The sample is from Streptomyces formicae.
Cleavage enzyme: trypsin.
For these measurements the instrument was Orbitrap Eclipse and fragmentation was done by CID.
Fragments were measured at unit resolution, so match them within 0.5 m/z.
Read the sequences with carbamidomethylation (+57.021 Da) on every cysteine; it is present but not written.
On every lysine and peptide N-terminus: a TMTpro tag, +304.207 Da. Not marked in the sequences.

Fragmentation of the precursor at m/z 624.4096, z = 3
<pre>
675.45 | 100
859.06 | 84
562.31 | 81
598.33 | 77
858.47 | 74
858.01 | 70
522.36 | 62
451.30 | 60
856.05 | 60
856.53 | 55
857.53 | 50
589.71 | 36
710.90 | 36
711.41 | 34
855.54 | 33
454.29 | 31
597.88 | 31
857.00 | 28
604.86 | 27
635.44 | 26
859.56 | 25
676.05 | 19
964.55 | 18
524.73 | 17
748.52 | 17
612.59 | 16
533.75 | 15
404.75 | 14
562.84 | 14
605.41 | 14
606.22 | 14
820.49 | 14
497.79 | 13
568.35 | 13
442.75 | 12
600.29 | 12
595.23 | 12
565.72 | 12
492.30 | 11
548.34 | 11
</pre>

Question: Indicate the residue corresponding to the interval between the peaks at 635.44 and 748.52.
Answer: The gap comes to 113.08. The residue that fits is leucine or isoleucine (L/I), residue mass 113.08.

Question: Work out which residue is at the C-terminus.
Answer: It is lysine (K).

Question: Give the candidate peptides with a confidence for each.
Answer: KAVSELLAK (very strong)

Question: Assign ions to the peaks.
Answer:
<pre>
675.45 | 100 b7++
859.06 | 84 ?
562.31 | 81 b5++
598.33 | 77 ?
858.47 | 74 ?
858.01 | 70 ?
522.36 | 62 y2+
451.30 | 60 y1+
856.05 | 60 ?
856.53 | 55 ?
857.53 | 50 ?
589.71 | 36 ?
710.90 | 36 b8++
711.41 | 34 ?
855.54 | 33 ?
454.29 | 31 b3++
597.88 | 31 ?
857.00 | 28 ?
604.86 | 27 ?
635.44 | 26 y3+
859.56 | 25 ?
676.05 | 19 ?
964.55 | 18 y6+
524.73 | 17 ?
748.52 | 17 y4+
612.59 | 16 ?
533.75 | 15 ?
404.75 | 14 b2++
562.84 | 14 ?
605.41 | 14 ?
606.22 | 14 ?
820.49 | 14 ?
497.79 | 13 b4++
568.35 | 13 y8++
442.75 | 12 ?
600.29 | 12 ?
595.23 | 12 ?
565.72 | 12 ?
492.30 | 11 ?
548.34 | 11 ?
</pre>